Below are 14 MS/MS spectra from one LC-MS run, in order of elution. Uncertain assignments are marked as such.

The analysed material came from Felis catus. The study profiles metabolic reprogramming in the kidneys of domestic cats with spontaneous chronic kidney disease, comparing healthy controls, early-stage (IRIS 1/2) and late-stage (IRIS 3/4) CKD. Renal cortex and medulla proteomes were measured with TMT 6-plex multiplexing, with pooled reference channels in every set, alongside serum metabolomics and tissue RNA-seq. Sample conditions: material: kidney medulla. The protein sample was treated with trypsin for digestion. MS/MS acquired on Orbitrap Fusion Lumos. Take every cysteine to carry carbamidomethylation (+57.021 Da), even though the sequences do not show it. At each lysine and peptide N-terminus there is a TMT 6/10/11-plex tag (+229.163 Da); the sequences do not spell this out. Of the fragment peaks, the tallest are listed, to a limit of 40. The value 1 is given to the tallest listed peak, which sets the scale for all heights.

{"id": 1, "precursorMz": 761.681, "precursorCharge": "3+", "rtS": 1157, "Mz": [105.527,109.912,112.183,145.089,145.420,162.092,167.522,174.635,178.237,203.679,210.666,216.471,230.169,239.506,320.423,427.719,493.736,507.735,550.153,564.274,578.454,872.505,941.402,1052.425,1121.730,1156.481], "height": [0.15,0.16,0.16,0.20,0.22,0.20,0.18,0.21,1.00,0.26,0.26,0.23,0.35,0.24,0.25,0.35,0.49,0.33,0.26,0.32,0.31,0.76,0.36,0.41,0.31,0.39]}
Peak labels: 941.402 y8, 1156.481 y10, 427.719 b8^2, 507.735 b9^2, 564.274 b10^2, 1052.425 y9-NH3, 230.169 cleaved tag
Assignment: ATGHSGGGCISQGQSYDTDR
ID confidence: uncertain, 60%
Other candidates: none

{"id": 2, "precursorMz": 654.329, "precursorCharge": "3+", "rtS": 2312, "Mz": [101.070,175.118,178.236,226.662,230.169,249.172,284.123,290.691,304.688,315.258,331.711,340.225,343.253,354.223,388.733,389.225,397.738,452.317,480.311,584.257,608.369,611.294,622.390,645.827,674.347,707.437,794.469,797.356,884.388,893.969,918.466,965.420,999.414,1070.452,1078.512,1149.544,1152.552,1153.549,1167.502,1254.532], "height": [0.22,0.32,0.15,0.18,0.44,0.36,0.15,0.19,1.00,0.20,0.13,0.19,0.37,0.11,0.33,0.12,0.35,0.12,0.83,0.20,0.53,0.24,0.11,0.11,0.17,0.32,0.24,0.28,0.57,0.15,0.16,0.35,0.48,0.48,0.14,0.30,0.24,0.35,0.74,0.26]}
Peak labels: 175.118 y1, 611.294 y4, 797.356 y6, 884.388 y7, 999.414 y8, 1070.452 y9, 1167.502 y10, 584.257 y10^2, 1254.532 y11, 343.253 b1, 480.311 b2, 608.369 b3, 304.688 b3^2, 707.437 b4, 354.223 b4^2, 794.469 b5, 397.738 b5^2, 388.733 b5-H2O^2, 389.225 b5-NH3^2, 315.258 a1, 452.317 a2, 284.123 int(PAD), 101.070 imm Q, 230.169 cleaved tag
Assignment: LHQVSPADSGEYICR
ID confidence: secure, 99%
Other candidates: none
Matched intensity: 73%; Order not shown by the fragments: G10-E11, Y12-C14

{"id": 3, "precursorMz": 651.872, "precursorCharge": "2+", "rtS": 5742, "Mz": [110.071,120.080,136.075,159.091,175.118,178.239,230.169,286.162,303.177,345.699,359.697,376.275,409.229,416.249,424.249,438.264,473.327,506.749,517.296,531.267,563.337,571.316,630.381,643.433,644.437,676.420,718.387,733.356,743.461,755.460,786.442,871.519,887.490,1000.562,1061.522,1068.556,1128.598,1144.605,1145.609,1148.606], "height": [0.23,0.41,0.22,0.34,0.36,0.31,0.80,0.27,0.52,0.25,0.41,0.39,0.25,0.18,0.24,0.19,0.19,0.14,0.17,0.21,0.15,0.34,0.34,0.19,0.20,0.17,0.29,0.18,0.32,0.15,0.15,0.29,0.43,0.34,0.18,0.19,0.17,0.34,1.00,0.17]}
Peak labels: 175.118 y1, 303.177 y2, 786.442 y6, 887.490 y7, 416.249 b1, 517.296 b2, 630.381 b3, 743.461 b4, 871.519 b5, 1000.562 b6, 159.091 imm W, 230.169 cleaved tag
Assignment: WTLLQEQR
ID confidence: secure, 99%
Other candidates: none
Matched intensity: 36%; Order not shown by the fragments: none

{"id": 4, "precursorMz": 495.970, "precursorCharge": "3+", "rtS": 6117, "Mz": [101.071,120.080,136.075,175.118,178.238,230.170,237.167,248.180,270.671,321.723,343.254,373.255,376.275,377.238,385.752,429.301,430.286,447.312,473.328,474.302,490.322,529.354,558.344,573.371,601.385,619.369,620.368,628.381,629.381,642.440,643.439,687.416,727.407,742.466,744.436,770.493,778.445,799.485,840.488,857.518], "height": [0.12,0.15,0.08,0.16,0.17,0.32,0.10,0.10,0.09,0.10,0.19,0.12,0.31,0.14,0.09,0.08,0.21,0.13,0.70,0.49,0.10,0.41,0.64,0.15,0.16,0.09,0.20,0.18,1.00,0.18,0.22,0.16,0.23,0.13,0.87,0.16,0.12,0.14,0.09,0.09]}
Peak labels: 175.118 y1, 373.255 y3, 474.302 y4, 573.371 y5, 687.416 y6, 744.436 y7, 857.518 y8, 343.254 b1, 430.286 b2, 558.344 b3, 629.381 b4, 742.466 b5, 799.485 b6, 727.407 y7-NH3, 840.488 y8-NH3, 601.385 a4, 101.071 imm Q, 230.170 cleaved tag
Assignment: LSQALGNVTVVR
ID confidence: secure, 99%
Other candidates: none
Matched intensity: 57%; Order not shown by the fragments: none

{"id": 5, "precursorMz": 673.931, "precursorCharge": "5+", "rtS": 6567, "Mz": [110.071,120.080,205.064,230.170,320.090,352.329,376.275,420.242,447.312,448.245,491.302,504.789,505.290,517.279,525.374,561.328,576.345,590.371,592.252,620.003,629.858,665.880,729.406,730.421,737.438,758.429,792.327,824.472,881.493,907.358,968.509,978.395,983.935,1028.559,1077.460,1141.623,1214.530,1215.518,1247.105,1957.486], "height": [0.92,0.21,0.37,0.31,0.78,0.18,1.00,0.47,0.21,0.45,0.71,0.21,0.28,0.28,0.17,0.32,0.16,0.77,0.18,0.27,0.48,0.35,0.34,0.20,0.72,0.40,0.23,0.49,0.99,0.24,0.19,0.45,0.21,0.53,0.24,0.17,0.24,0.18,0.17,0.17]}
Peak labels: 592.252 y5, 792.327 y7, 907.358 y8, 978.395 y9, 1077.460 y10, 1214.530 y11, 517.279 b3, 758.429 b5, 448.245 b6^2, 504.789 b7^2, 561.328 b8^2, 629.858 b9^2, 420.242 b9^3, 729.406 b12^2, 110.071 imm H, 230.170 cleaved tag
Assignment: GTELQHLLHAAGPGPWQEHVADAEECAGR
ID confidence: probable, 90%
Other candidates: none
Matched intensity: 38%; Order not shown by the fragments: G1-E3, L4-Q5, A10-G12, P13-E18, A23-E24, E25-R29

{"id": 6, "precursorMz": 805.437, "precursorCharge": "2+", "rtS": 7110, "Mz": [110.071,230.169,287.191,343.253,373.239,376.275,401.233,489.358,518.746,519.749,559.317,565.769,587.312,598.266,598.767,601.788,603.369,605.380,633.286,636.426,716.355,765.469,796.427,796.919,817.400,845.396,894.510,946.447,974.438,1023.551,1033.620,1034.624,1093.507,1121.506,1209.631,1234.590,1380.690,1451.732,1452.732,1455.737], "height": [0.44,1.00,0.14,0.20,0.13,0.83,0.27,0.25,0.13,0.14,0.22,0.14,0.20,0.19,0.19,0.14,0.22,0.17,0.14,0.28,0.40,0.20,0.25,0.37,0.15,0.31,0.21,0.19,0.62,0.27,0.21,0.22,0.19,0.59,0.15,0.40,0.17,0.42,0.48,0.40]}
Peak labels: 376.275 y1, 489.358 y2, 636.426 y3, 765.469 y4, 894.510 y5, 1023.551 y6, 1209.631 y7, 287.191 b1, 401.233 b2, 587.312 b3, 716.355 b4, 845.396 b5, 974.438 b6, 1121.506 b7, 1234.590 b8, 373.239 a2, 559.317 a3, 817.400 a5, 946.447 a6, 1093.507 a7, 796.427 parent-H2O^2, 796.919 parent-NH3^2, 230.169 cleaved tag
Assignment: GNWEEEFIK
ID confidence: secure, 99%
Other candidates: none
Matched intensity: 66%; Order not shown by the fragments: none

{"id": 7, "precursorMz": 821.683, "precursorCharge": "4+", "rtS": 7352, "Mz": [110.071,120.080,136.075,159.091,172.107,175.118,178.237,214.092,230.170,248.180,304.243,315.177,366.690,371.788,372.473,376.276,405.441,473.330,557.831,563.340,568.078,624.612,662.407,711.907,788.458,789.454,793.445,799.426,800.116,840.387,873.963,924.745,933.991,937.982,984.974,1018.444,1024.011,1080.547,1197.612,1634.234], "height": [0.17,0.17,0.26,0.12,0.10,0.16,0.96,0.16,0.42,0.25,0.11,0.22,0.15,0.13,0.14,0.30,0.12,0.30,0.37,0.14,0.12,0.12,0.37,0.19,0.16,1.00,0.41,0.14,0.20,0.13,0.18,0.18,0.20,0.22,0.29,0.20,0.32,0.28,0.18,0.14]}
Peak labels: 175.118 y1, 315.177 y6^2, 873.963 y17^2, 937.982 y18^2, 1024.011 y20^2, 1080.547 y21^2, 1197.612 y23^2, 563.340 b3, 662.407 b4, 793.445 b5, 110.071 imm H, 136.075 imm Y, 230.170 cleaved tag
Assignment: YVAVMPPHIGDQPLTGAYSVTLDGRGPSR
ID confidence: probable, 90%
Other candidates: none
Matched intensity: 34%; Order not shown by the fragments: Y1-A3, P7-H8, G10-D11, P13-D23, G24-S28

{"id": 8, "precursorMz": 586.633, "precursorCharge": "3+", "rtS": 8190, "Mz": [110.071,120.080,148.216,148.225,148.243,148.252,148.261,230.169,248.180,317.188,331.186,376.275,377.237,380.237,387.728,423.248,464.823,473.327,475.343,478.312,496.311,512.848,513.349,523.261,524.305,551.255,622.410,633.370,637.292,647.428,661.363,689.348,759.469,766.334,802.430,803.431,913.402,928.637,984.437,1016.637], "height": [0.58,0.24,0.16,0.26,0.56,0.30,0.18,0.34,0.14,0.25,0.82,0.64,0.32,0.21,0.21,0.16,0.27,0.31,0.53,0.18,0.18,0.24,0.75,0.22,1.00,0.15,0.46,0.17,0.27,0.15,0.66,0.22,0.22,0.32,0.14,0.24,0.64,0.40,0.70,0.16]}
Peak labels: 637.292 y5, 766.334 y6, 913.402 y7, 984.437 y8, 377.237 b1, 524.305 b2, 661.363 b3, 331.186 b3^2, 387.728 b4^2, 423.248 b5^2, 496.311 a2, 633.370 a3, 110.071 imm H, 120.080 imm F, 230.169 cleaved tag
Assignment: FFHLAFEEEFGR
ID confidence: secure, 99%
Other candidates: none
Matched intensity: 47%; Order not shown by the fragments: E8-R12

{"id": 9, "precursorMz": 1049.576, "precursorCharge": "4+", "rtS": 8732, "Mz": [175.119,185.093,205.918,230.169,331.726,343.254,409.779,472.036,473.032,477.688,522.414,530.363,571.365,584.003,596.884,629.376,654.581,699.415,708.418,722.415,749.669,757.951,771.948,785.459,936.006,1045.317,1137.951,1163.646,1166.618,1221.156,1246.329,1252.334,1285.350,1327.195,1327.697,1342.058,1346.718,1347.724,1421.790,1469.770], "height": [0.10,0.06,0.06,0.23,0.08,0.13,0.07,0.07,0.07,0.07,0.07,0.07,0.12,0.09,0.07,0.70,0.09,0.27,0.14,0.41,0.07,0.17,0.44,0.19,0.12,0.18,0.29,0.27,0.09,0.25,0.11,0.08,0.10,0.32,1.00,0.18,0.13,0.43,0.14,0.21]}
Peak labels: 175.119 y1, 699.415 y7, 1163.646 y22^2, 1221.156 y23^2, 1327.195 y25^2, 1469.770 y27^2, 343.254 b1, 571.365 b3, 785.459 b5, 629.376 b7^2, 722.415 b8^2, 771.948 b9^2, 1045.317 parent-NH3^4, 185.093 int(PS), 230.169 cleaved tag
Assignment: LVEVDKDWVPDDTNASLYVRPVIIGNEPSLGVAR
ID confidence: probable, 90%
Other candidates: none
Matched intensity: 50%; Order not shown by the fragments: V2-E3, V4-D5, K6-D7, P10-D11, T13-E27, P28-A33

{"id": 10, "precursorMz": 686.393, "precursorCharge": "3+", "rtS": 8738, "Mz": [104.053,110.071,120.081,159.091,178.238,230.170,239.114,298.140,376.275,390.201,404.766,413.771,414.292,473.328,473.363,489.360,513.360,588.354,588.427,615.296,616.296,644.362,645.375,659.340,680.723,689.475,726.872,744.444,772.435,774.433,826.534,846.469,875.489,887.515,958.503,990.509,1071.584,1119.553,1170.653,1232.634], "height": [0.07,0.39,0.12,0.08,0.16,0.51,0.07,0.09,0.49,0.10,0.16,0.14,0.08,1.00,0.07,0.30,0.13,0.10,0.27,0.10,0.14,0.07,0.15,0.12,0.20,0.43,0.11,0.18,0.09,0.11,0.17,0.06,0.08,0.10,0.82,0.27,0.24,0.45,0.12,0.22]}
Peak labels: 376.275 y1, 473.328 y2, 588.354 y3, 774.433 y4, 887.515 y5, 414.292 b2, 513.360 b3, 772.435 b6, 958.503 b8, 1071.584 b9, 1170.653 b10, 744.444 a6, 680.723 parent-NH3^3, 159.091 imm W, 230.170 cleaved tag
Assignment: IAVGSDADIVIWDPK
ID confidence: secure, 99%
Other candidates: none
Matched intensity: 49%; Order not shown by the fragments: I1-A2, G4-D6, A7-D8

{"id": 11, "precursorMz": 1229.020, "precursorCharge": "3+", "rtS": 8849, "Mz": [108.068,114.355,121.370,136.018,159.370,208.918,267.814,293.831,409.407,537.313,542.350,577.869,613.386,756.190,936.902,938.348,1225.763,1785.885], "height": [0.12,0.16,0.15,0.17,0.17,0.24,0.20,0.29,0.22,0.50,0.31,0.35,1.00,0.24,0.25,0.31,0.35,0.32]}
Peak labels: 537.313 y5, 542.350 b7^2, 577.869 b8^2, 1225.763 b9, 613.386 b9^2
Assignment: KPAAGLSAAPVPTAPAAGAPLLDFGSDFVPPAPR
ID confidence: uncertain, 60%
Other candidates: none

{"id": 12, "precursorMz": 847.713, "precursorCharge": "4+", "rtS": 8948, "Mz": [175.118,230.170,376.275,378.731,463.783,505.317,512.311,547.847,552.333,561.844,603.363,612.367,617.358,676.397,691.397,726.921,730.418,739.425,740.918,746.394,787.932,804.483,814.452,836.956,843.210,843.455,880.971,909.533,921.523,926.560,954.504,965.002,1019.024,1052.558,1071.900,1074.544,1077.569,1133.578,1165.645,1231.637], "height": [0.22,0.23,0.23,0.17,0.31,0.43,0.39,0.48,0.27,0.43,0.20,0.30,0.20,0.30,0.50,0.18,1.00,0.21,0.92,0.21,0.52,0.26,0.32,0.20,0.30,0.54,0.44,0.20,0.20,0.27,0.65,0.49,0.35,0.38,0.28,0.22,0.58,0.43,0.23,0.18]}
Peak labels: 175.118 y1, 617.358 y5, 552.333 y7^2, 730.418 y10^2, 787.932 y11^2, 880.971 y12^2, 954.504 y13^2, 1019.024 y14^2, 1133.578 y16^2, 1231.637 y18^2, 378.731 b4^2, 926.560 b6, 463.783 b6^2, 512.311 b7^2, 561.844 b8^2, 612.367 b9^2, 676.397 b10^2, 740.918 b11^2, 814.452 b12^2, 965.002 b14^2, 1071.900 b23^3, 1074.544 y15-NH3^2, 739.425 b4-NH3, 909.533 b6-NH3, 603.363 b9-H2O^2, 843.210 parent-H2O^4, 843.455 parent-NH3^4, 230.170 cleaved tag
Assignment: LREQIGPVTQEFWDNLEKETEVLR
ID confidence: secure, 99%
Other candidates: none
Matched intensity: 73%; Order not shown by the fragments: L1-Q4, I5-G6, N15-E17, K18-E19, T20-L23

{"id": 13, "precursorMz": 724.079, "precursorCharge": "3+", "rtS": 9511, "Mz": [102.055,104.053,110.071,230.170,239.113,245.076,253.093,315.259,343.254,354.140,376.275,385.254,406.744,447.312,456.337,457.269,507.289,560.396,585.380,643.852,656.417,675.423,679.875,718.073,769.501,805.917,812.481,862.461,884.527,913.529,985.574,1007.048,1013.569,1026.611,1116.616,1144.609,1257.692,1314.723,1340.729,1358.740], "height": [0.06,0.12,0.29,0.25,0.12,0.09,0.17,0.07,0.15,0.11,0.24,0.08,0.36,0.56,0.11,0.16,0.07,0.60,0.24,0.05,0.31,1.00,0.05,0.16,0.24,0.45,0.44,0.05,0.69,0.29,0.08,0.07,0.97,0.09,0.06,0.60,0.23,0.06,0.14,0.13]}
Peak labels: 376.275 y1, 447.312 y2, 560.396 y3, 675.423 y4, 812.481 y5, 406.744 y5^2, 913.529 y6, 457.269 y6^2, 1026.611 y7, 643.852 y9^2, 343.254 b1, 456.337 b2, 585.380 b3, 656.417 b4, 769.501 b5, 884.527 b6, 1013.569 b7, 1144.609 b8, 1257.692 b9, 1358.740 b10, 805.917 b12^2, 862.461 b13^2, 1340.729 b10-H2O, 315.259 a1, 985.574 a7, 1116.616 a8, 718.073 parent-H2O^3, 239.113 int(TH), 245.076 int(DE), 253.093 int(HD), 354.140 int(THD), 102.055 imm E, 104.053 imm M, 110.071 imm H, 230.170 cleaved tag
Assignment: LLEALDEMLTHDIAK
ID confidence: secure, 99%
Other candidates: none
Matched intensity: 97%; Order not shown by the fragments: none

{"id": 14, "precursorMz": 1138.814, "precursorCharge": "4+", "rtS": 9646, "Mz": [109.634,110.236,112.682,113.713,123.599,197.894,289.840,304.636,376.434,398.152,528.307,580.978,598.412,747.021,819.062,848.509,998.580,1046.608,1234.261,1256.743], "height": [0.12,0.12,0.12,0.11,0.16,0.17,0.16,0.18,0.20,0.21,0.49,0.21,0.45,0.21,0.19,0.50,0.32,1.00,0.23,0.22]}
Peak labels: 848.509 y8, 1046.608 y10, 1256.743 y12, 598.412 b4, 998.580 b8
Assignment: ALALTGNQGIEAAMDWLMEHEDDPDVDEPLPTPLGHVLGR
ID confidence: uncertain, 60%
Other candidates: none